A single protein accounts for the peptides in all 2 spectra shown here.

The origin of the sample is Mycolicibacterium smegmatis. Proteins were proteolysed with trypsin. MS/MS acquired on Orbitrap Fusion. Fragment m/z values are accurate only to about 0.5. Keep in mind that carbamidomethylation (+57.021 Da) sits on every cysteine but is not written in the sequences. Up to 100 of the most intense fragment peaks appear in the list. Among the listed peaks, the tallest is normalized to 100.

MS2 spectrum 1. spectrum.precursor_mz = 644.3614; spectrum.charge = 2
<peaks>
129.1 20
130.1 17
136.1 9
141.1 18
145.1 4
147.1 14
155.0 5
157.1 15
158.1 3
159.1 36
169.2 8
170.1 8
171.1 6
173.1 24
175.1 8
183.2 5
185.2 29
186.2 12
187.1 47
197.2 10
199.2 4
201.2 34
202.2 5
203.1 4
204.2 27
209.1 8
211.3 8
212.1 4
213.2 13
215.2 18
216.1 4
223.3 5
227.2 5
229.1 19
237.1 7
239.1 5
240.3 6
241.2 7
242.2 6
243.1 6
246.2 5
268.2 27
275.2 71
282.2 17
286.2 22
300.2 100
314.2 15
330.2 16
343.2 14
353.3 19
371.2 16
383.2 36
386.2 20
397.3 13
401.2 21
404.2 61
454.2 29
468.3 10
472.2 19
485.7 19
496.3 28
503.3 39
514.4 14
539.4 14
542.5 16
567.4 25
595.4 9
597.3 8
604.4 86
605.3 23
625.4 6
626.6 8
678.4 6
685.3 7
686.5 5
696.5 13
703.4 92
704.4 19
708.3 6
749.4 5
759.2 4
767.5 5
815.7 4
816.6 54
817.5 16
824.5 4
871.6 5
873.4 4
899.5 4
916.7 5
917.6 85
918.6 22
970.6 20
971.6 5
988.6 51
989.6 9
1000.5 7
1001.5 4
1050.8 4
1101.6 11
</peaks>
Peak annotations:
- 129.1: y1-18
- 147.1: y1
- 159.1: a2
- 169.2: b2-18
- 187.1: b2
- 204.2: y2
- 275.2: y3
- 282.2: b3-18
- 300.2: b3
- 343.2: a4
- 353.3: b4-18
- 371.2: b4
- 386.2: y4-18
- 404.2: y4
- 454.2: b5-18
- 472.2: b5
- 503.3: y5
- 567.4: b6-18
- 604.4: y6
- 605.3: y6 isotope
- 685.3: y7-18
- 703.4: y7
- 704.4: y7 isotope
- 767.5: b8-18
- 816.6: y8
- 817.5: y8 isotope
- 899.5: y9-18
- 917.6: y9
- 918.6: y9 isotope
- 970.6: y10-18
- 988.6: y10
- 989.6: y10 isotope
- 1101.6: y11
Proposed peptide: ADLATLVTVEAGK
Chance of being right: 99%
Also possible: -

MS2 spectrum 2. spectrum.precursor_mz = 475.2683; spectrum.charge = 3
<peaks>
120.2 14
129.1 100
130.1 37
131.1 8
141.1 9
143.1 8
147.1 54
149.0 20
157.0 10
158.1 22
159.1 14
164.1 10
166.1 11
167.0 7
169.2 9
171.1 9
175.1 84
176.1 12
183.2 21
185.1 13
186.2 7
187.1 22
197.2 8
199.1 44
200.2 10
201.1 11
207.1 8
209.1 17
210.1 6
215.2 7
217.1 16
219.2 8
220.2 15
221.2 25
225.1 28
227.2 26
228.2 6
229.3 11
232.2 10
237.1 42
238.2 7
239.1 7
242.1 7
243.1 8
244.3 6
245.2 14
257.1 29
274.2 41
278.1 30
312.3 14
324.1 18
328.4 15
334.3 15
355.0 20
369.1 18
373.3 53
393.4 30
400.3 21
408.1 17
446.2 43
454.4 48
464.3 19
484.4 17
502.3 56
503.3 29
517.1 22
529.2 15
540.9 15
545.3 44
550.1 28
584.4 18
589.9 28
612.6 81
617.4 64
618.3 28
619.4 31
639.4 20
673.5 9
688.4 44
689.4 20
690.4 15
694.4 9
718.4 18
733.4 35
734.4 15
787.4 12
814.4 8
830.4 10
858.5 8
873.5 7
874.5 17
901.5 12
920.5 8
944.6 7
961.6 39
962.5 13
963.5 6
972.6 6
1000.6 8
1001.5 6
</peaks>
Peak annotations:
- 175.1: y1
- 199.1: a2
- 227.2: b2
- 232.2: b4^2
- 274.2: y2
- 373.3: y3
- 484.4: y4-18
- 502.3: y4
- 550.1: y10^2
- 617.4: y5
- 618.3: y5 isotope
- 688.4: y6
- 689.4: y6 isotope
- 787.4: y7
- 874.5: y8
- 944.6: y9-17
- 961.6: y9
- 962.5: y9 isotope
Proposed peptide: LIVHSSVADEVVR
Chance of being right: 99%
Also possible: -

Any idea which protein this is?
aldehyde dehydrogenase (NAD(+)) (pcd, I7G4T8).

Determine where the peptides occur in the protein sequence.
ADLATLVTVEAGK (112-124), LIVHSSVADEVVR (322-334).

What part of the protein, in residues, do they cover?
5% (26 of 527 residues).